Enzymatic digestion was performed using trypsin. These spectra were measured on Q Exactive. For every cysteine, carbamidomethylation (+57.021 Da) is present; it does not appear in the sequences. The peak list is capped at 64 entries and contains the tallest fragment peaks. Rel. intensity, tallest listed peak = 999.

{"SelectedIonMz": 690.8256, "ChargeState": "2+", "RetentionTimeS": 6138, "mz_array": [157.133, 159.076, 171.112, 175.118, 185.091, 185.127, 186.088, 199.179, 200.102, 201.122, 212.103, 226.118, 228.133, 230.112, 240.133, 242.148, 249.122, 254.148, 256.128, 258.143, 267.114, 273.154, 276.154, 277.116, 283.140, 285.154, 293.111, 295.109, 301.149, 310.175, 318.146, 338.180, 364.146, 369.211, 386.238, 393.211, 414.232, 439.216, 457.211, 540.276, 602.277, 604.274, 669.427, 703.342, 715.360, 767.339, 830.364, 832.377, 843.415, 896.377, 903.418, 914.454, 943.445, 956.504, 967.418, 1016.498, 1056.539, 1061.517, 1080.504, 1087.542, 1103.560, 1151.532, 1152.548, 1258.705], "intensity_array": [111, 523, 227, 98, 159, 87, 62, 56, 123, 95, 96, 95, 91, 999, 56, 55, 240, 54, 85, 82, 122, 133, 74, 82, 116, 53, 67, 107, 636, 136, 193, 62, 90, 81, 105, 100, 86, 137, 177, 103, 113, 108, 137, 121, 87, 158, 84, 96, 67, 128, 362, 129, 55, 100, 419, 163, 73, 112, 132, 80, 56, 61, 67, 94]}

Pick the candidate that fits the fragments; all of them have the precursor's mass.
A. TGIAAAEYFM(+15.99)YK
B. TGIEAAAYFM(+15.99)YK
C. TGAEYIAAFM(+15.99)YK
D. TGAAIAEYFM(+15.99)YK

Which one? D, TGAAIAEYFM(+15.99)YK. Match counts for b and y ions: 8 for A, 5 for B, 6 for C and 12 for D.

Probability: 99%
Assignments:
- 157.133: AI-CO internal
- 159.076: b(2)
- 185.127: AI internal
- 200.102: GAA internal
- 212.103: b(3)-H2O
- 230.112: b(3)
- 267.114: FM(+15.99)-CO internal
- 273.154: a(4)
- 283.140: b(4)-H2O
- 293.111: EY internal
- 295.109: FM(+15.99) internal
- 301.149: b(4)
- 310.175: y(2)
- 364.146: AEY internal
- 386.238: a(5)
- 393.211: y(3)-CH4SO
- 414.232: b(5)
- 457.211: y(3)
- 540.276: y(4)-CH4SO
- 604.274: y(4)
- 703.342: y(5)-CH4SO
- 767.339: y(5)
- 832.377: y(6)-CH4SO
- 896.377: y(6)
- 903.418: y(7)-CH4SO
- 967.418: y(7)
- 1016.498: y(8)-CH4SO
- 1080.504: y(8)
- 1087.542: y(9)-CH4SO
- 1151.532: y(9)